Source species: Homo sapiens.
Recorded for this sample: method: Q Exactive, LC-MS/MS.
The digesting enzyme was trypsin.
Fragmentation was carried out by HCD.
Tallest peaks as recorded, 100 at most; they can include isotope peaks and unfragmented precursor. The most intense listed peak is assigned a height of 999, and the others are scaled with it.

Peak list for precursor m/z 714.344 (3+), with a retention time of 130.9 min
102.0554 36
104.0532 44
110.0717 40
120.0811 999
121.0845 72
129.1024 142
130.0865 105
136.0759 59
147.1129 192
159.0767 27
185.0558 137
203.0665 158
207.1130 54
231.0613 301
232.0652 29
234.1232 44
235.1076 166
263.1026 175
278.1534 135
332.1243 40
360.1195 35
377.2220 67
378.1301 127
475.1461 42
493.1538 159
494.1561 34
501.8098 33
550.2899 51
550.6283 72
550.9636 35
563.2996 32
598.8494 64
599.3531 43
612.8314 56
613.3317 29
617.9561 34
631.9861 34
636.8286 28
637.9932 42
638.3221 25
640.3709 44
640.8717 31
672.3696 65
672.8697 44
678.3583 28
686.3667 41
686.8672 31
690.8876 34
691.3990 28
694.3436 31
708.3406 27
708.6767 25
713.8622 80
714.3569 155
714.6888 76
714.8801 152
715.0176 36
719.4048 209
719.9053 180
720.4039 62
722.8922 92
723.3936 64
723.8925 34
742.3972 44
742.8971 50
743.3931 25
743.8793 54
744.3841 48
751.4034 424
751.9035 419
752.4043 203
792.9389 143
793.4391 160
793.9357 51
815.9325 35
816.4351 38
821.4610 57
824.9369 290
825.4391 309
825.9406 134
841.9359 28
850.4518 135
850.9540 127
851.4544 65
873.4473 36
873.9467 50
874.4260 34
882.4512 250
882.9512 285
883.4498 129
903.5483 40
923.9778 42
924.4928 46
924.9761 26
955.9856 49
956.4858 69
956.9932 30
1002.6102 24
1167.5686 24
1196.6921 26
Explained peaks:
104.0532 M immonium
110.0717 H immonium
120.0811 F immonium
121.0845 F immonium+i
129.1024 y1-H2O
130.0865 y1-NH3
147.1129 y1
159.0767 int(GT)
203.0665 a2
231.0613 b2
232.0652 b2+i
235.1076 int(DF-CO)
263.1026 int(DF)
278.1534 y2
360.1195 b3-H2O
377.2220 y3
378.1301 b3
475.1461 b4-H2O
493.1538 b4
494.1561 b4+i
501.8098 y9²⁺
598.8494 y11²⁺
599.3531 y11²⁺+i
640.3709 y12-CH4SO²⁺
640.8717 y12-CH4SO²⁺+i
672.3696 y12²⁺
672.8697 y12²⁺+i
708.3406 parent-H2O³⁺
708.6767 parent-H2O³⁺+i
719.4048 y14-CH4SO²⁺
719.9053 y14-CH4SO²⁺+i
720.4039 y14-CH4SO²⁺+2i
722.8922 y13²⁺
723.3936 y13²⁺+i
723.8925 y13²⁺+2i
742.3972 y14-H2O²⁺
742.8971 y14-NH3²⁺
743.3931 y14-NH3²⁺+i
751.4034 y14²⁺
751.9035 y14²⁺+i
752.4043 y14²⁺+2i
792.9389 y15-CH4SO²⁺
793.4391 y15-CH4SO²⁺+i
793.9357 y15-CH4SO²⁺+2i
815.9325 y15-H2O²⁺
816.4351 y15-H2O²⁺+i
824.9369 y15²⁺
825.4391 y15²⁺+i
825.9406 y15²⁺+2i
850.4518 y16-CH4SO²⁺
850.9540 y16-CH4SO²⁺+i
851.4544 y16-CH4SO²⁺+2i
873.4473 y16-H2O²⁺
873.9467 y16-H2O²⁺+i
882.4512 y16²⁺
882.9512 y16²⁺+i
883.4498 y16²⁺+2i
903.5483 y8
955.9856 y17²⁺
956.4858 y17²⁺+i
956.9932 y17²⁺+2i
1002.6102 y9
1196.6921 y11
Candidate: DDFDFGTM(+15.99)GHVIRGTVVMK, 99%
Formula: C93H145N25O29S2
Monoisotopic mass: 2140.0081 Da
Intensity explained: 81%
Backbone bonds with an ion: 12 of 18
Organism: Homo sapiens
Order not shown by the fragments: G9-H10, I12-V16